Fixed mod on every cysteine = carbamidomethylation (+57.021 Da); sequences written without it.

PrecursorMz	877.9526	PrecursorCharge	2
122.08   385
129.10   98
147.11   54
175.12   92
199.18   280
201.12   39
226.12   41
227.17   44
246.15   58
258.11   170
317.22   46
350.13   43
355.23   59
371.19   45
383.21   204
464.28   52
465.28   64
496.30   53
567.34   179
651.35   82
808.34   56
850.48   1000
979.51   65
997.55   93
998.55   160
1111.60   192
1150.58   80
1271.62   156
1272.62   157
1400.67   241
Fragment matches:
y8 850.48
a2 199.18
y12 1400.67
y3 383.21
y10 1111.60
y5 567.34
internal QE 258.11
y11 iso1 1272.62
y11 1271.62
y9 997.55
y1 175.12
b3 355.23
y2 246.15
y4 496.30
internal LQE 371.19
b2 227.17
Best candidate: LLQECNFPSVAIHAR
Match confidence: 99%
Other candidates: n/a
PTMs: only the fixed ones
Molecular formula: C77H123N23O22S
Monoisotopic mass: 1753.8934 Da
Precursor mass error: -1.6 ppm
Explained intensity: 70%
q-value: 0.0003
Precursor neutral mass: 1753.891 Da

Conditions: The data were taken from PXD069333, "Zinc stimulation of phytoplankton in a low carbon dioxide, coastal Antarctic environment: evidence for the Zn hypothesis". The sample: organism: marine phytoplankton community (marine metagenome); material: seawater particulate biomass on GFF filter; setting: coastal Antarctic surface ocean, shipboard incubation. Cleaved with trypsin. Acquisition instrument: Orbitrap Fusion.